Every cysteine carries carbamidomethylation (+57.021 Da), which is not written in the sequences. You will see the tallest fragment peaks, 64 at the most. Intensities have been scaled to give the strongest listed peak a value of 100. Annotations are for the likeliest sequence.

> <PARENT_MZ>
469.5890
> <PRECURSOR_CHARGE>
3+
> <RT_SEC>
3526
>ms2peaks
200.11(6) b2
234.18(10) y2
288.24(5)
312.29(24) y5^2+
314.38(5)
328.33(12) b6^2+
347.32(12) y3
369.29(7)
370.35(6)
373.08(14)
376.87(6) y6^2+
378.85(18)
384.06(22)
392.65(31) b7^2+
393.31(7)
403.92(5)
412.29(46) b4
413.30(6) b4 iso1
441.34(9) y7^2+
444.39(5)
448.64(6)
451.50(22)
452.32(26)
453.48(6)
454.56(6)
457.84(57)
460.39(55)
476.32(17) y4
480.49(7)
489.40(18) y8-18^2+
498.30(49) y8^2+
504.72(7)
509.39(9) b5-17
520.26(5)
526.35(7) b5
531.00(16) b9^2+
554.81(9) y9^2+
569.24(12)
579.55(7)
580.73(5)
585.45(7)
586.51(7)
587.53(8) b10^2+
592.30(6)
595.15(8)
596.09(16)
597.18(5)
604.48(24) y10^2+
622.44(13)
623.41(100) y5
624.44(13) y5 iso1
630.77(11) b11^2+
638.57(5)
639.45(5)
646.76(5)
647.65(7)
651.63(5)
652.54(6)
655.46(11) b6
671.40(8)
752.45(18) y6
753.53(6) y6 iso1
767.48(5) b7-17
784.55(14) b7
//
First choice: AKVINEEFEISK - 0.99
Mods: none; Monoisotopic mass: 1405.7453 Da; Error: -0.1 ppm; Matched intensity: 54%; Bonds covered: 10 of 11; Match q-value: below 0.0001; Precursor neutral mass: 1405.745 Da

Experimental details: Material from Staphylococcus aureus subsp. aureus str. Newman was analysed. Proteolysis was carried out with trypsin. These are CID spectra. Expect fragment mass errors of up to 0.5 m/z.